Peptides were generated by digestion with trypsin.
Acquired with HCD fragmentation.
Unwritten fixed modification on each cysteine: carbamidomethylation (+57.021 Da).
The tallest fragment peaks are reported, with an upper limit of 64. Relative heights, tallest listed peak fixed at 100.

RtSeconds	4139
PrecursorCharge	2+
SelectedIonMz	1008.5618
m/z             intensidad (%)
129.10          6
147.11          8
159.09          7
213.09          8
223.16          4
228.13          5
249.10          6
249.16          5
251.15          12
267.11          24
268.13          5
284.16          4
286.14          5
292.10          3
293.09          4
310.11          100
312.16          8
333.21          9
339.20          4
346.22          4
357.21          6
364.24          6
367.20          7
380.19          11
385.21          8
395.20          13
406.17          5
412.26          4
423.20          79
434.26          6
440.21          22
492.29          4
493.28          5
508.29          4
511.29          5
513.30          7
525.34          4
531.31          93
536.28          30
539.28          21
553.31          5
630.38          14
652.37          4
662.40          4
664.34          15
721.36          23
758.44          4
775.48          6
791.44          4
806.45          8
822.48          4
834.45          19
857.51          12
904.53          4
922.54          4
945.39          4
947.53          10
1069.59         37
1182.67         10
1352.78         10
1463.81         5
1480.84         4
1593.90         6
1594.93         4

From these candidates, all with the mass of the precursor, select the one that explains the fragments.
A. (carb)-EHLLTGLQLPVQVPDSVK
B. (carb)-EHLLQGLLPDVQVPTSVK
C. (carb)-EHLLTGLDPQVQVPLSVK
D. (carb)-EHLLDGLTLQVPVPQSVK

Option: B; peptide: (carb)-EHLLQGLLPDVQVPTSVK. Matched b and y ions stand at 8 for A, 19 for B, 8 for C and 8 for D.

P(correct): 99%
Fragment assignments: 129.10 y1-H2O; 147.11 y1; 213.09 internal PD; 223.16 internal HL-CO; 228.13 internal VQ; 251.15 internal HL; 268.13 internal PTS-H2O; 286.14 internal PTS; 292.10 b2-H2O; 310.11 b2; 312.16 internal PDV; 333.21 y3; 364.24 internal HLL; 385.21 internal VPTS; 395.20 a3; 412.26 internal LLQG; 423.20 b3; 434.26 y4; 440.21 internal PDVQ; 492.29 internal HLLQ; 508.29 a4; 513.30 y5-H2O; 531.31 y5; 536.28 b4; 539.28 internal PDVQV; 630.38 y6; 664.34 b5; 721.36 b6; 758.44 y7; 806.45 a7; 834.45 b7; 857.51 y8; 922.54 y17²⁺; 947.53 b8; 1069.59 y10; 1182.67 y11; 1352.78 y13; 1463.81 y14-NH3; 1480.84 y14